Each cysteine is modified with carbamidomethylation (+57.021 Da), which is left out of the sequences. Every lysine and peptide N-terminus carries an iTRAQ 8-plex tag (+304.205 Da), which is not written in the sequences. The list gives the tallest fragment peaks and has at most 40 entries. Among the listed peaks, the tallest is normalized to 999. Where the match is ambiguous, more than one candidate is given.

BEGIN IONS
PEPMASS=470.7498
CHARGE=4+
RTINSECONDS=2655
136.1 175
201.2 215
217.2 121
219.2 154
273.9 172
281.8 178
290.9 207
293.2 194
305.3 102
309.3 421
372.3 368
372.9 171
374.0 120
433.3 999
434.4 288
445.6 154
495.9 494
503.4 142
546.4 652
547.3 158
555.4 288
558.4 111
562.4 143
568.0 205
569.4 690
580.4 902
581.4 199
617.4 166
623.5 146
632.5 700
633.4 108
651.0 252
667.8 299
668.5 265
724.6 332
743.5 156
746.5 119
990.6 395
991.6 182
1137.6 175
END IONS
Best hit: QIAEEDFYEK
Estimated probability: 99%
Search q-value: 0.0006; From protein: DNA replication licensing factor MCM7 (Mcm7, A6KSS8); Location: 326-335; Neutral mass: 1878.970 Da; Order not fixed by the main ion series: E9-K10
Marked peaks: 136.1 (imm(Y)), 217.2 (b1++ or y1-H2O++), 273.9 (b2++), 290.9 (y2++), 309.3 (b3++), 372.3 (y3++), 433.3 (b1 or y1-H2O), 495.9 (b6++), 503.4 (y5++), 546.4 (b2), 547.3 (b2 iso1), 562.4 (y2-H2O), 568.0 (y6++), 569.4 (b7++), 580.4 (y2), 581.4 (y2 iso1), 617.4 (b3), 623.5 (y7-H2O++), 632.5 (y7++), 651.0 (b8++), 667.8 (y8++), 724.6 (y9++), 743.5 (y3), 746.5 (b4), 990.6 (b6), 991.6 (b6 iso1), 1137.6 (b7)

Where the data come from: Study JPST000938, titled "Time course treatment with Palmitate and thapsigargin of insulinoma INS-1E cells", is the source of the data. Organism(s): Rattus rattus. Sample details: material: INS-1E insulinoma cells; strain: INS-1E. Protease for the digest: trypsin. How were the spectra acquired? On LTQ Orbitrap Velos, using CID. MS2 resolution: low (0.5 m/z tolerance).